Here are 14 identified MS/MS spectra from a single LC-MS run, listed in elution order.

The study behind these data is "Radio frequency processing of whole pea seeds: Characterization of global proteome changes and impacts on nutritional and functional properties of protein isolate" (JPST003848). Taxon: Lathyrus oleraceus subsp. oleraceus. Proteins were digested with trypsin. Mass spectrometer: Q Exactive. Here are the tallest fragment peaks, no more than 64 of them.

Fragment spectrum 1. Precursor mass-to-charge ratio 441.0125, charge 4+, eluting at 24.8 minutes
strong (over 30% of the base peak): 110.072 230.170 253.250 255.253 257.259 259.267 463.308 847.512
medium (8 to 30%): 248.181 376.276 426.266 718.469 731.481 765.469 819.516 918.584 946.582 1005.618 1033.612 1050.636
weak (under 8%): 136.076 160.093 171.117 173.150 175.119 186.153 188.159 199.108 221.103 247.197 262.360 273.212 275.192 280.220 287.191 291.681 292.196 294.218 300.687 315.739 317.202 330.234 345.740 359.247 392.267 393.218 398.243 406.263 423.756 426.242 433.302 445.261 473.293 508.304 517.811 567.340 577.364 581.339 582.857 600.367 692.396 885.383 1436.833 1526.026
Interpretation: [+229.1629]-K[+229.1629]MEVSQHSK[+229.1629] 0.99
Fragment ions:
imm H: 110.072
tag ion: 230.170
y3-H2O^2: 291.681
b1^2: 294.218
y3^2: 300.687
y1-NH3: 359.247
y1: 376.276
y2: 463.308
b5-H2O^2: 508.304
b6^2: 581.339
y3: 600.367
b2: 718.469
a3: 819.516
b3: 847.512
a4: 918.584
b4: 946.582
a5: 1005.618
b5: 1033.612

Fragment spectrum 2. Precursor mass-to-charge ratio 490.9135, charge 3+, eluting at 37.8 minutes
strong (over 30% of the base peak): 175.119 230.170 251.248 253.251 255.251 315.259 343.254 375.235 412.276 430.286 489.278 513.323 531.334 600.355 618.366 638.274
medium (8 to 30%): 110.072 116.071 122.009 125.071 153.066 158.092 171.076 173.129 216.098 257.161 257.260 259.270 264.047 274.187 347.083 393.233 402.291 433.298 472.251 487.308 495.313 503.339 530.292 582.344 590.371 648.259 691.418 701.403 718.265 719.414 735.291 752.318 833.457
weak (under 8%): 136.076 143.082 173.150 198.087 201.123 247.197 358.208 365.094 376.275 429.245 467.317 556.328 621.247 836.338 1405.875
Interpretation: [+229.1629]-ISTSTNC[+45.9877]NTVR 0.90
Fragment ions:
y1-NH3: 158.092
internal TV-CO: 173.129
y1: 175.119
internal TN-H2O: 198.087
internal TV: 201.123
internal TN: 216.098
tag ion: 230.170
y2-NH3: 257.161
internal NC[+45.9877]: 264.047
y2: 274.187
a1: 315.259
b1: 343.254
internal TNC[+45.9877]-H2O: 347.083
y3-NH3: 358.208
internal TNC[+45.9877]: 365.094
y3: 375.235
a2: 402.291
b2-H2O: 412.276
b2: 430.286
y4-NH3: 472.251
y4: 489.278
a3: 503.339
b3-H2O: 513.323
b3: 531.334
a4: 590.371
b4-H2O: 600.355
b4: 618.366
y5-NH3: 621.247
y5: 638.274
a5: 691.418
b5-H2O: 701.403
b5: 719.414
y6-NH3: 735.291
y6: 752.318
b6: 833.457
y7-NH3: 836.338

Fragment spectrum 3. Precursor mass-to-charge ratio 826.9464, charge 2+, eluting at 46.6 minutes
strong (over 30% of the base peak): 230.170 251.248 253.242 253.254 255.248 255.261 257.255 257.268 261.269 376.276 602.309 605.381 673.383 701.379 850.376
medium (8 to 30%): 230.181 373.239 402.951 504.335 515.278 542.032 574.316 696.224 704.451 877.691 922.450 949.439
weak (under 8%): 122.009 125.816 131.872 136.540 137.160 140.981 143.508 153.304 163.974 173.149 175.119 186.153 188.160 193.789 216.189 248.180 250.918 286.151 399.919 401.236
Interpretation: [+229.1629]-GNNSVC[+45.9877]VVTQK[+229.1629] 0.90
Fragment ions:
tag ion: 230.170
a2: 373.239
y1: 376.276
b2: 401.236
y2: 504.335
b3: 515.278
a4: 574.316
b4: 602.309
y3: 605.381
a5: 673.383
b5: 701.379
y4: 704.451
b6: 850.376
b7: 949.439

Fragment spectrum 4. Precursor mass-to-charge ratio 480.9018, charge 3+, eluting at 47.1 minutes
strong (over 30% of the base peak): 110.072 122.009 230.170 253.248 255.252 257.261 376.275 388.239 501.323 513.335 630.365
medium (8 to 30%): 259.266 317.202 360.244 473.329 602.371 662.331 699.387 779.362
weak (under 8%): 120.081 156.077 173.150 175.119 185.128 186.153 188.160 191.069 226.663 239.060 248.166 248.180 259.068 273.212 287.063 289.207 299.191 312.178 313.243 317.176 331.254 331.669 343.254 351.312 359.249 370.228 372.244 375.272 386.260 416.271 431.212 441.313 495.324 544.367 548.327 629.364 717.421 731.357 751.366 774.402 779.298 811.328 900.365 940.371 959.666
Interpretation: [+229.1629]-SALEC[+45.9877]C[+45.9877]HK[+229.1629] 0.90
Fragment ions:
imm H: 110.072
internal AL: 185.128
tag ion: 230.170
internal C[+45.9877]H-CO: 259.068
internal C[+45.9877]H: 287.063
a1: 289.207
b1: 317.202
y3^2: 331.669
y1-NH3: 359.249
a2: 360.244
b2-H2O: 370.228
y1: 376.275
b2: 388.239
a3: 473.329
y2-H2O: 495.324
b3: 501.323
y2: 513.335
a4: 602.371
b4: 630.365
y3: 662.331
a5: 751.366
b5: 779.362
y4: 811.328
y5: 940.371

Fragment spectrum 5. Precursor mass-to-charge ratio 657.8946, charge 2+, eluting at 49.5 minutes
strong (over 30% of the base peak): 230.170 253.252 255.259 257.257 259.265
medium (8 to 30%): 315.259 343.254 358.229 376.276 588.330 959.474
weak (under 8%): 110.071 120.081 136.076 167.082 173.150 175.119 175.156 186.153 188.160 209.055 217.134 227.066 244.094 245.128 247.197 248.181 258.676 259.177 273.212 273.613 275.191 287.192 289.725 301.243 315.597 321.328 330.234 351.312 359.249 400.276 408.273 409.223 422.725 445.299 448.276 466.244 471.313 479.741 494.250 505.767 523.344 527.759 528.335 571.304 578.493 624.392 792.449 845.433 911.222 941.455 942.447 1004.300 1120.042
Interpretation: [+229.1629]-QLGYTFK[+229.1629] 0.90
Fragment ions:
imm F: 120.081
imm Y: 136.076
tag ion: 230.170
a1: 330.234
b1: 358.229
y1-NH3: 359.249
y1: 376.276
b2: 471.313
y2: 523.344
b3: 528.335
y3: 624.392
b5: 792.449

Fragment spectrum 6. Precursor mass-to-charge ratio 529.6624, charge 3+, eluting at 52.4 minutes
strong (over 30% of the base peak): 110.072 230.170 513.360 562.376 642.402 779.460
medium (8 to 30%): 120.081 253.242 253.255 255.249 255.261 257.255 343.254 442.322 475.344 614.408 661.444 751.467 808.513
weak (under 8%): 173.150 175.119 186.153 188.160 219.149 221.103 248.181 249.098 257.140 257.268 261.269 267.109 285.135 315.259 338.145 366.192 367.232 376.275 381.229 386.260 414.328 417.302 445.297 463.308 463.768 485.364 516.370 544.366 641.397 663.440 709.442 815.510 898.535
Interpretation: [+229.1629]-LVAEHFVSK[+229.1629]V 0.99
Fragment ions:
imm H: 110.072
imm F: 120.081
tag ion: 230.170
internal EH-H2O: 249.098
internal HF-CO: 257.140
internal EH: 267.109
internal HF: 285.135
a1: 315.259
internal AEH: 338.145
b1: 343.254
b5-H2O^2: 381.229
a2: 414.328
internal SK[+229.1629]-CO: 417.302
b2: 442.322
internal SK[+229.1629]: 445.297
b6^2: 463.768
y2: 475.344
a3: 485.364
b3: 513.360
y3-H2O: 544.366
y3: 562.376
a4: 614.408
b4: 642.402
y4: 661.444
a5: 751.467
b5: 779.460
y5: 808.513

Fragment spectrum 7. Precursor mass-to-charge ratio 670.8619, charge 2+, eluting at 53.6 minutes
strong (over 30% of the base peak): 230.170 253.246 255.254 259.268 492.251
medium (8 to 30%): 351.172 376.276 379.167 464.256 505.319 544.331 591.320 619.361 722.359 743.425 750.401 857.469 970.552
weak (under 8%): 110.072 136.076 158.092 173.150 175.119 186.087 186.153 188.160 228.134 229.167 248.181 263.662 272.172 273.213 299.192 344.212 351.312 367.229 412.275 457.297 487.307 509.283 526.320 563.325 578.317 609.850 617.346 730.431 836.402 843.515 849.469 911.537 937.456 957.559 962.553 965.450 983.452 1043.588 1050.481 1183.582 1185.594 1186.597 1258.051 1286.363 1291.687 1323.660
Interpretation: [+229.1629]-C[+45.9877]LVMNEK[+229.1629] 0.90
Fragment ions:
tag ion: 230.170
a1: 351.172
y1: 376.276
b1: 379.167
a2: 464.256
y2-H2O: 487.307
b2: 492.251
y2: 505.319
a3: 563.325
b3: 591.320
y3: 619.361
b4: 722.359
y4: 750.401
b5: 836.402
y5: 849.469
a6: 937.456
y6: 962.553
b6: 965.450

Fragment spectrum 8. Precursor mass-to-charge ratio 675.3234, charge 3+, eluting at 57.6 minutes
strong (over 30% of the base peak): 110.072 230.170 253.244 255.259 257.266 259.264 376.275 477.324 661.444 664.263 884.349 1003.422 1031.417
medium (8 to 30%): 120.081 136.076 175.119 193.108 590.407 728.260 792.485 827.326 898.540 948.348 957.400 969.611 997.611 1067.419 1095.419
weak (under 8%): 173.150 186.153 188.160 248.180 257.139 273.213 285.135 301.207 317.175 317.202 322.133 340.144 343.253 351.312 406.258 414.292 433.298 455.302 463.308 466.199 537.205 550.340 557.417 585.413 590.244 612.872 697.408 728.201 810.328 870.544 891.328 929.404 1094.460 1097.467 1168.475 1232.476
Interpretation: [+229.1629]-SC[+45.9877]M[+15.9949]DYGFHMAITK[+229.1629] 0.90
Fragment ions:
imm H: 110.072
imm F: 120.081
imm Y: 136.076
tag ion: 230.170
b1: 317.202
internal HMA: 340.144
y1: 376.275
b2: 466.199
y2: 477.324
y3: 590.407
y4: 661.444
b4-CH4SO: 664.263
b4: 728.260
y5: 792.485
b5-CH4SO: 827.326
b6-CH4SO: 884.349
b5: 891.328
b6: 948.348
b7-CH4SO: 1031.417
a7: 1067.419
b7: 1095.419
b8-CH4SO: 1168.475
b8: 1232.476

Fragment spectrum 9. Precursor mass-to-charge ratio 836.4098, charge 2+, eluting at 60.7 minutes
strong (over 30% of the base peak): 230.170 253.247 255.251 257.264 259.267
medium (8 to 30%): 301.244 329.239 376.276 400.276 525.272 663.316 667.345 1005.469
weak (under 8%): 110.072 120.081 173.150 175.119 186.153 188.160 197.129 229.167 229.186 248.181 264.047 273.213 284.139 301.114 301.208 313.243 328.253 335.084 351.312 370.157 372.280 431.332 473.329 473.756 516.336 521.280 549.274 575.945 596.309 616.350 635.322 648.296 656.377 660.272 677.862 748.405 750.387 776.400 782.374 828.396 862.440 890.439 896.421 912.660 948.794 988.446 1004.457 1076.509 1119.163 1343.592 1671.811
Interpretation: [+229.1629]-VAC[+45.9877]NLNDAAC[+45.9877]K[+229.1629] 0.90
Fragment ions:
tag ion: 230.170
internal NDA: 301.114
a1: 301.244
b1: 329.239
internal AC[+45.9877]N: 335.084
a2: 372.280
y1: 376.276
b2: 400.276
a3: 521.280
y2: 525.272
b3: 549.274
y3: 596.309
a4: 635.322
b4: 663.316
y4: 667.345
a5: 748.405
b5: 776.400
y5: 782.374
b6: 890.439
y6: 896.421
b7-NH3: 988.446
b7: 1005.469
b8: 1076.509
prec: 1671.811

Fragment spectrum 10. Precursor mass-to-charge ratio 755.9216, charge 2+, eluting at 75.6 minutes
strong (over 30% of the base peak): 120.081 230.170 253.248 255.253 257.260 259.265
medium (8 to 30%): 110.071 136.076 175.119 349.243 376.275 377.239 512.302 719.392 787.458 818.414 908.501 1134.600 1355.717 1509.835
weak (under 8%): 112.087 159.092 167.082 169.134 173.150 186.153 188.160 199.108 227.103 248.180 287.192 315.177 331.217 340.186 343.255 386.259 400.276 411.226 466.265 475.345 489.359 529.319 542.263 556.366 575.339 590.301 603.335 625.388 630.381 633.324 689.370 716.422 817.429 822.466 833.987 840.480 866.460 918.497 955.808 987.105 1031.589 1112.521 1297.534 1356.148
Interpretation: [+229.1629]-FPELAMIYAAR 0.99
Fragment ions:
imm R-NH3: 112.087
imm F: 120.081
imm Y: 136.076
y1: 175.119
tag ion: 230.170
internal PEL: 340.186
a1: 349.243
b1: 377.239
internal PELA: 411.226
internal PELAM: 542.263
a3: 575.339
b3: 603.335
b4: 716.422
b5: 787.458
y8: 908.501
b6: 918.497
b7: 1031.589
y10: 1134.600

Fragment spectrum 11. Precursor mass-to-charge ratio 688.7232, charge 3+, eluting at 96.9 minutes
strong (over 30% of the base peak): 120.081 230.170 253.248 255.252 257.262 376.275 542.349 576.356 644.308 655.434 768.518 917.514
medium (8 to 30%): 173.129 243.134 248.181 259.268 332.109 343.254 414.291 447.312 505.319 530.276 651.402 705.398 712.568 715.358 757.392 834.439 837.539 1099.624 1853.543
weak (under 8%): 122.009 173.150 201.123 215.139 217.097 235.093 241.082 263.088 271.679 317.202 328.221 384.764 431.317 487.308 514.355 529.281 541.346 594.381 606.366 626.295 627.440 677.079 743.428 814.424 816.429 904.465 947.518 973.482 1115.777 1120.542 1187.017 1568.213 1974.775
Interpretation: [+229.1629]-LAQLLC[+45.9877]LSLEEAEK[+229.1629] 0.90
Fragment ions:
internal LS-CO: 173.129
internal LS: 201.123
internal LE-CO: 215.139
tag ion: 230.170
internal LC[+45.9877]-CO: 235.093
internal LE: 243.134
internal LC[+45.9877]: 263.088
b1: 343.254
y1: 376.275
b2: 414.291
y2-H2O: 487.308
y2: 505.319
a3: 514.355
b3: 542.349
y3: 576.356
a4: 627.440
b4: 655.434
y4: 705.398
b5: 768.518
y5-H2O: 816.429
y5: 834.439
b6: 917.514
y6: 947.518
b8-H2O: 1099.624

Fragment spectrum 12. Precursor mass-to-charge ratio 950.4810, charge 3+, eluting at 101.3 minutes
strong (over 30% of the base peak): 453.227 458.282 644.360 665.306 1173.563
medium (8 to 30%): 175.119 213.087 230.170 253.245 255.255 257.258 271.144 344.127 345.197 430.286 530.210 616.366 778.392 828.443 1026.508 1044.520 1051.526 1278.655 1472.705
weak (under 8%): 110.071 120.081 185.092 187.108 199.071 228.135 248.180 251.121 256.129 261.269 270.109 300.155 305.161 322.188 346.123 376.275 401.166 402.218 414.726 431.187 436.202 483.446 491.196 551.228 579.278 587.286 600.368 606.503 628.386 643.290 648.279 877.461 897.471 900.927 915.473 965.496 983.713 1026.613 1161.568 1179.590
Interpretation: [+229.1629]-DIWPSSEEIADVVQSSVLPDMFR 0.99
Fragment ions:
imm F: 120.081
y1: 175.119
internal PS: 185.092
internal SV: 187.108
internal PD: 213.087
internal VQ: 228.135
tag ion: 230.170
internal IAD: 300.155
y2-NH3: 305.161
y2: 322.188
internal PDM: 344.127
b1: 345.197
internal SEE: 346.123
internal PSSE: 401.166
a2: 430.286
y3-NH3: 436.202
y3: 453.227
b2: 458.282
internal PDMF: 491.196
internal PSSEE: 530.210
y4-NH3: 551.228
a3: 616.366
internal PSSEEI: 643.290
b3: 644.360
y5-NH3: 648.279
y5: 665.306
y6: 778.392
b5: 828.443
y7: 877.461
b6-H2O: 897.471
b6: 915.473
b7-H2O: 1026.508
b7: 1044.520
y9: 1051.526
y10-H2O: 1161.568
b8: 1173.563
y10: 1179.590
y11: 1278.655
b11: 1472.705

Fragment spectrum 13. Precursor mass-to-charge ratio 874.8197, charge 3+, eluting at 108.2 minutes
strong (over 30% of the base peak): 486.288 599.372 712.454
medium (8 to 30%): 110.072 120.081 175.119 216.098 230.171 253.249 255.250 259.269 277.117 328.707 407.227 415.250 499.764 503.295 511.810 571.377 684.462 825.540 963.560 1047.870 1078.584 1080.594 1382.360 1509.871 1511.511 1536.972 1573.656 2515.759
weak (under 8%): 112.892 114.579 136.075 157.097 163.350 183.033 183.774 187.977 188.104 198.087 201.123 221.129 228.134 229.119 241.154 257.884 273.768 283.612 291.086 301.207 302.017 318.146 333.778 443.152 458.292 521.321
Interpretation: [+229.1629]-ANALILNTFEDLDFSILSQIR 0.99
Fragment ions:
imm F: 120.081
y1: 175.119
internal NT-CO: 188.104
internal NT-H2O: 198.087
internal SI: 201.123
internal NT: 216.098
internal LN: 228.134
internal DL: 229.119
tag ion: 230.171
internal FE: 277.117
b1: 301.207
b2: 415.250
a3: 458.292
b3: 486.288
y4: 503.295
a4: 571.377
b4: 599.372
a5: 684.462
b5: 712.454
b6: 825.540
y8: 963.560
y9: 1078.584

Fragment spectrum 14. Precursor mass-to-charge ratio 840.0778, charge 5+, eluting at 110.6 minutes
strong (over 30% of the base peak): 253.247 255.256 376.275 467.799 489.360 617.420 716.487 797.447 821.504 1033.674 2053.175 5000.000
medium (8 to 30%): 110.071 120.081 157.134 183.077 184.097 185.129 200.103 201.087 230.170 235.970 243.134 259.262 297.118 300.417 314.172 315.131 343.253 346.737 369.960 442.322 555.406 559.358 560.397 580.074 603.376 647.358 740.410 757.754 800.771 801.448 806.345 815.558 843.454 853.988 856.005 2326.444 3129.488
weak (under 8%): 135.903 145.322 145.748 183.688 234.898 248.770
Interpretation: [+229.1629]-LVLHELVTATPHLGASTTEAQEGVAIEIAEAVVGALK[+229.1629] 0.90
Fragment ions:
imm H: 110.071
internal AI-CO: 157.134
internal EA-H2O: 183.077
internal AI: 185.129
internal AQ: 200.103
internal EA: 201.087
tag ion: 230.170
internal EL: 243.134
internal QEG-H2O: 297.118
internal AIE: 314.172
internal QEG: 315.131
b1: 343.253
b4^2: 346.737
y1: 376.275
b2: 442.322
b6^2: 467.799
y2: 489.360
b3: 555.406
y3: 560.397
b9^2: 603.376
y4: 617.420
y5: 716.487
b20^3: 757.754
y6: 815.558
b5: 821.504
b22^3: 843.454
b14^2: 856.005
b7: 1033.674
b18-H2O: 2053.175